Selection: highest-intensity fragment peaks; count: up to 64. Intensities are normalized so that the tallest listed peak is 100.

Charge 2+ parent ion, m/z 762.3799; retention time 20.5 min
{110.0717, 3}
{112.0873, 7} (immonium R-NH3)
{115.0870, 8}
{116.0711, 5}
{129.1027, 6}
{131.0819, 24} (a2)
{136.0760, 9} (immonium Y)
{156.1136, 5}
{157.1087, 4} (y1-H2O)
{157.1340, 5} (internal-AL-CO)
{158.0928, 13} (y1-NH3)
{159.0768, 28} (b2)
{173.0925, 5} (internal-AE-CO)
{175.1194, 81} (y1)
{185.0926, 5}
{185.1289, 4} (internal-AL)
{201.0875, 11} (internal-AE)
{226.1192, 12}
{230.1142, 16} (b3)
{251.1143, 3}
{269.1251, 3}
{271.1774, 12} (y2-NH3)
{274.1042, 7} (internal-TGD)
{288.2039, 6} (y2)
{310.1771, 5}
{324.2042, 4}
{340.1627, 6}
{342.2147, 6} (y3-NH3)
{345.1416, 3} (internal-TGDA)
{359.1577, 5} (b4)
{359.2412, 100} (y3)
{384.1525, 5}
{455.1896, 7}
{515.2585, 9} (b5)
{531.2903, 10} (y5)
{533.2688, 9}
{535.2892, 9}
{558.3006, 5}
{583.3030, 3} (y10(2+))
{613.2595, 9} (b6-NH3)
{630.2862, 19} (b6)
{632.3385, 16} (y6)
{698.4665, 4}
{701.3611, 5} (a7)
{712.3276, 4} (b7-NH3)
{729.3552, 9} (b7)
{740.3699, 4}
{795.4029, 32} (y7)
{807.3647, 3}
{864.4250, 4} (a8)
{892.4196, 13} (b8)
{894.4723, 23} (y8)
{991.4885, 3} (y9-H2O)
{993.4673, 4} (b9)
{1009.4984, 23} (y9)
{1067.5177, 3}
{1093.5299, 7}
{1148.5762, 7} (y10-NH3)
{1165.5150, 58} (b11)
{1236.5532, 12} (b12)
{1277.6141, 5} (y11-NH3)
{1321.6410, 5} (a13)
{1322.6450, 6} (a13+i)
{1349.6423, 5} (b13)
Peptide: SAAERDVYTGDALR, probability 0.99
Chemical formula: C63H102N20O24
Calculated monoisotopic mass: 1522.7376 Da
Mass error: +5.0 ppm
Explained intensity: 84%
Backbone bonds with an ion: 11 of 13
Protein's organism: Homo sapiens
Residues whose order the peaks leave open: S1-A2, G10-D11

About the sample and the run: organism=Homo sapiens. Recorded for this sample: clinical group: histologically normal; time: adult; material: B cells; extract: basic reversed-phase peptide fractionation; method: basic reversed-phase fractionation, LTQ Orbitrap Velos; fraction: 06. Peptide fragmentation: HCD.